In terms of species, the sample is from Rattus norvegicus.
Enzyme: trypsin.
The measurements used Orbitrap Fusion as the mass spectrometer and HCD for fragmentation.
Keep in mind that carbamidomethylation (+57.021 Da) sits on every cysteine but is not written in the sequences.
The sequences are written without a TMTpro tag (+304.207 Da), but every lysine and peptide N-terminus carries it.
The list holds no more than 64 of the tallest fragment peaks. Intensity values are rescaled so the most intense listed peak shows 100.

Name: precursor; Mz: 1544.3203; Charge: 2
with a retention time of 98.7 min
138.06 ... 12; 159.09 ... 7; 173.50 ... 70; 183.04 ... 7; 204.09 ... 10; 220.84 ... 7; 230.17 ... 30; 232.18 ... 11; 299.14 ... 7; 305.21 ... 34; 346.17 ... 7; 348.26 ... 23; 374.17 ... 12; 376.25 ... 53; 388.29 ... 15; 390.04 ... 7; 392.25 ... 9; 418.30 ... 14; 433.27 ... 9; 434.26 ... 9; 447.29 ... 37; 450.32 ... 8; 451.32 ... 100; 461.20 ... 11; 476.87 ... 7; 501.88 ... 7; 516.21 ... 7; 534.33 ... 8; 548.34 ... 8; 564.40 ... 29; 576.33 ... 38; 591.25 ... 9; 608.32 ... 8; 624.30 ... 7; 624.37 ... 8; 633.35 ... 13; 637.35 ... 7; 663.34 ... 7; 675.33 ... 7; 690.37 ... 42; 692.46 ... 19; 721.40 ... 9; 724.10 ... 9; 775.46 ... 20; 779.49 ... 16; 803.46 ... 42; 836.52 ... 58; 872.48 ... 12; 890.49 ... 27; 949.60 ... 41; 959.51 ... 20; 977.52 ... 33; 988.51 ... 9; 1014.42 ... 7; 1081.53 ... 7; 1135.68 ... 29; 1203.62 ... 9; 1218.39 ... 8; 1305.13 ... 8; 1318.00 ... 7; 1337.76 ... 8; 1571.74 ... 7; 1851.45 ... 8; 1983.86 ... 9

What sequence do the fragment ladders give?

The precursor ion at m/z 1544.3203 carries charge 2+, so its neutral mass is 3086.626 Da.

With water plus a proton (19.018) as the starting point, the y ladder from the C-terminus reads:
y1 451.32: +432.30 = K(+304.21)
y2 564.40: +113.08 = L/I
y3 692.46: +128.06 = Q
y4 779.49: +87.03 = S
y5 836.52: +57.03 = G
y6 949.60: +113.08 = L/I
y7 1135.68: +186.08 = W
Beyond the last y ion, up to the whole peptide (MH+): 1951.95 = a gap of unknown composition

Series: b; read from: N-terminus; start: a proton (1.007):
b1 376.25: +375.24 = A with the terminal +304.21
b2 447.29: +71.04 = A
b3 576.33: +129.04 = E
b4 633.35: +57.02 = G
b5 690.37: +57.02 = G
b6 803.46: +113.09 = L/I
b7 890.49: +87.03 = S
b8 977.52: +87.03 = S
b10 1203.62: +226.10 = a gap (could be E + P, in either order)

b 1203.62 plus y 1135.68 differs from the neutral mass plus two protons by 749.34 = a gap of unknown composition

These singly charged ions give only part of the sequence: AAEGGLSS[226.10][749.34]WLGSQLK. L = Leu or Ile.

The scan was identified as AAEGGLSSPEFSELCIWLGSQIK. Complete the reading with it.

226.10 Da is PE, whose residues add up to 226.095.
749.34 Da is FSELC[Carbamidomethyl]I, whose residues add up to 749.342.
Peptide mass: 3086.624 Da (calculated).

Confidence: 99%
Annotation:
y1	451.32
y2	564.40
y3	692.46
y4	779.49
y5	836.52
y6	949.60
y7	1135.68
b1	376.25
b2	447.29
b3	576.33
b4	633.35
b5	690.37
b6	803.46
b7	890.49
b8	977.52
b10	1203.62
b7-H2O	872.48
b8-H2O	959.51
a1	348.26
a3	548.34
a6	775.46
internal PEF	374.17
internal SPEF	461.20
imm. W	159.09
tag ion	305.21